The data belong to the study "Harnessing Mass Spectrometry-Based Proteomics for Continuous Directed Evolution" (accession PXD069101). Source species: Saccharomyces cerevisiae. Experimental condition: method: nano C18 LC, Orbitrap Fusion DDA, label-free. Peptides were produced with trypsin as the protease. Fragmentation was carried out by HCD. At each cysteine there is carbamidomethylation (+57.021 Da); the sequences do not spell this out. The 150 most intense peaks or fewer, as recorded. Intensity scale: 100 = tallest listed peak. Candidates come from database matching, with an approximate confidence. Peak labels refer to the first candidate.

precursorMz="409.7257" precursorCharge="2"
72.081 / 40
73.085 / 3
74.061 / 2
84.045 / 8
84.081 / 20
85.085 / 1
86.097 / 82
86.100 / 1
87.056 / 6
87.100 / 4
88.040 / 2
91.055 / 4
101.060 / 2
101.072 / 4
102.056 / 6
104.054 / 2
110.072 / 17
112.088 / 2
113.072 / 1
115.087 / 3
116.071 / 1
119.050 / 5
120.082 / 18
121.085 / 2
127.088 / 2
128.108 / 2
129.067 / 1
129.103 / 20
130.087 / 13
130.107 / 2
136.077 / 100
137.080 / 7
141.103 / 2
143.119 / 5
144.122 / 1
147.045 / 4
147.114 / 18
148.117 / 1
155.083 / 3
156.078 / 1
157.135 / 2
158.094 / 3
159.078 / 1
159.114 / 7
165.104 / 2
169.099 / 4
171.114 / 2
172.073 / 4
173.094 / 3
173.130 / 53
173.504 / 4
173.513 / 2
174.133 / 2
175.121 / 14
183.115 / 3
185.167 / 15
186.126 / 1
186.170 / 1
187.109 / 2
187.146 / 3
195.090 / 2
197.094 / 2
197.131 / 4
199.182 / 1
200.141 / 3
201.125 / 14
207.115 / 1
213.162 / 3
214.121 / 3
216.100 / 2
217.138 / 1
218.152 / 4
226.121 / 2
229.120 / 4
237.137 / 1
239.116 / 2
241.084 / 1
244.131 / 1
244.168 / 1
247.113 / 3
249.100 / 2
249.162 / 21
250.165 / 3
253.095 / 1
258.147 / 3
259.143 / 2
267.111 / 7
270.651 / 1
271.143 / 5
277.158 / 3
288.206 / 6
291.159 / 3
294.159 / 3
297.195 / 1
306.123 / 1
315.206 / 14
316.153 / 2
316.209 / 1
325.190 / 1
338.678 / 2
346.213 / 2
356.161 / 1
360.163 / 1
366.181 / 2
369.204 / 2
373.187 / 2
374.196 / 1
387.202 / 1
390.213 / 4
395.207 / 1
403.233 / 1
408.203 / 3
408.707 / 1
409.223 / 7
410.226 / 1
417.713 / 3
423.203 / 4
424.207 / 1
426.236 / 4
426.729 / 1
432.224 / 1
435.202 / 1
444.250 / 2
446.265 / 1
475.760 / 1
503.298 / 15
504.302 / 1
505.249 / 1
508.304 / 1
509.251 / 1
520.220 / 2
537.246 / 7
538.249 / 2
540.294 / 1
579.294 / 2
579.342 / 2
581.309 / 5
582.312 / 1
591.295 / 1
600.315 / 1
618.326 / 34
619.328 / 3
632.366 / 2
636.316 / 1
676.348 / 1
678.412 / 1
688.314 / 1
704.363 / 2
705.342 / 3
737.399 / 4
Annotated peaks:
| m/z | ion |
|---|---|
| 175.12 | y1 +R |
| 390.21 | y3 +NT |
| 503.30 | y4 +L |
| 618.33 | y5 +D |
| 201.13 | b2 +SL |
| 316.15 | b3 +D |
| 158.09 | y1-NH3 |
| 259.14 | y2-NH3 |
| 373.19 | y3-NH3 |
| 600.32 | y5-H2O |
| 183.12 | b2-H2O |
| 173.13 | a2 |
| 74.06 | immonium T |
| 86.10 | immonium L/I |
| 87.06 | immonium N |
| 88.04 | immonium D |
| 112.09 | immonium R-NH3 |
| 87.10 | immonium L/I isotope |
| 174.13 | a2 isotope |
| 504.30 | y4 isotope |
| 619.33 | y5 isotope |
Call: SLDLNTR
Probability: 90%
Elemental formula: C33H59N11O13
Precursor error: +9.1 ppm
Matched intensity: 30%
From protein: 26S proteasome regulatory subunit RPN5 (RPN5, Q12250)
Species: Saccharomyces cerevisiae
Measured neutral mass: 817.437 Da